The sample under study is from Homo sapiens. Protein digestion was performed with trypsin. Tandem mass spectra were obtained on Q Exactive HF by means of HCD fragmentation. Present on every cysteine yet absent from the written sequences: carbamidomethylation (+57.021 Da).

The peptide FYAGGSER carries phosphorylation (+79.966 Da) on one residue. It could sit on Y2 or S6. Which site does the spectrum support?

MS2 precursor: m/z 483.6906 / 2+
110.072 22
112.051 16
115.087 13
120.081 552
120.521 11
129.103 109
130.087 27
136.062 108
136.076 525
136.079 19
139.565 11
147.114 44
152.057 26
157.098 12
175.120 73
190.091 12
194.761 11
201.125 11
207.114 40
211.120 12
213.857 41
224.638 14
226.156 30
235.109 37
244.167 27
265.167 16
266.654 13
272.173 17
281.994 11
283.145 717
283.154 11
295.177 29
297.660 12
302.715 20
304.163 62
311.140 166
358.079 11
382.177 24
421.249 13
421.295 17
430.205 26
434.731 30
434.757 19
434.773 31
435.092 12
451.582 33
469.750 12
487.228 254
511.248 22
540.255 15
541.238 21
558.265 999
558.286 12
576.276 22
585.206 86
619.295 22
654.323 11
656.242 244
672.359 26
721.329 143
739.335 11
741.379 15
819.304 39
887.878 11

The peptide is FYAGGS(+79.97)ER; the site is S6. What is seen for b_2 at 311.140, y_5 at 585.206 and y_6 at 656.242 fits S6 and does not fit Y2.

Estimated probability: 99%
Interpreted peaks:
- 558.265: y_6-98
- 283.145: a_2
- 120.081: imm F
- 136.076: imm Y
- 487.228: y_5-98
- 656.242: y_6
- 311.140: b_2
- 721.329: y_7-98
- 585.206: y_5
- 175.120: y_1
- 304.163: y_2
- 207.114: int(YA-28)
- 819.304: y_7
- 235.109: int(YA)
- 430.205: y_4-98
- 382.177: b_3